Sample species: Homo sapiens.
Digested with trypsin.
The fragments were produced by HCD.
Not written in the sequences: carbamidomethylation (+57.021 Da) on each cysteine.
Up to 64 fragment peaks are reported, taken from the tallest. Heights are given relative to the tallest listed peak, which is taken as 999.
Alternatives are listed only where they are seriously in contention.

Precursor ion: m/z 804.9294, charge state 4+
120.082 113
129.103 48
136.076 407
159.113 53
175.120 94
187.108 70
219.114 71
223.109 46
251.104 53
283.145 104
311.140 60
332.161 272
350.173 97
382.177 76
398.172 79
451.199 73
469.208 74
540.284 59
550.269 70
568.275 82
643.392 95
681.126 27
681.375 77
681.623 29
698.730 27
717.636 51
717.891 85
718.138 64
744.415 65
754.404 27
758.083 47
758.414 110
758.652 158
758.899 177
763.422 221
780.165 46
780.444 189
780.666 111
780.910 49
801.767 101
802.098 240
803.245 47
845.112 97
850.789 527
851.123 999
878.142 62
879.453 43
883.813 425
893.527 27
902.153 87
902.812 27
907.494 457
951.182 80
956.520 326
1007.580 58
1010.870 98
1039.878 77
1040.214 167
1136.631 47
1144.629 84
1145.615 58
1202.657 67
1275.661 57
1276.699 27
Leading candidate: VSYFAVFDGHGGIRASKFAAQNLHQNLIR
ID confidence: very high
Monoisotopic mass: 3215.6741 Da; Precursor mass error: +4.5 ppm; Share of listed intensity explained: 79%; Bond coverage: 15 of 28; Protein match: Integrin-linked kinase-associated serine/threonine phosphatase 2C (ILKAP, Q9H0C8); Location: 145-173; Order taken from the database: G11-Q21, Q25-I28
Peaks accounted for: immonium F = 120.082, immonium Y = 136.076, a2 = 159.113, y1 = 175.120, b2 = 187.108, FA internal = 219.114, SY-CO internal = 223.109, SY internal = 251.104, YF-CO internal = 283.145, YF internal = 311.140, b3-H2O = 332.161, b3 = 350.173, YFA internal = 382.177, SYF internal = 398.172, SYFA internal = 469.208, a5 = 540.284, b5-H2O = 550.269, b5 = 568.275, y5 = 643.392, y19+++ = 698.730, y26++++ = 717.636, y26++++ isotope = 717.891, y26++++ 2nd isotope = 718.138, y20+++ = 744.415, y21+++ = 763.422, y28++++ = 780.165, y6 = 780.444, y22+++ = 801.767, y22+++ isotope = 802.098, y23+++ = 850.789, y23+++ isotope = 851.123, y24+++ = 883.813, y7 = 893.527, y25+++ = 907.494, y26+++ = 956.520, y8 = 1007.580, y27+++ = 1010.870, y28+++ = 1039.878, y28+++ isotope = 1040.214, y21++ = 1144.629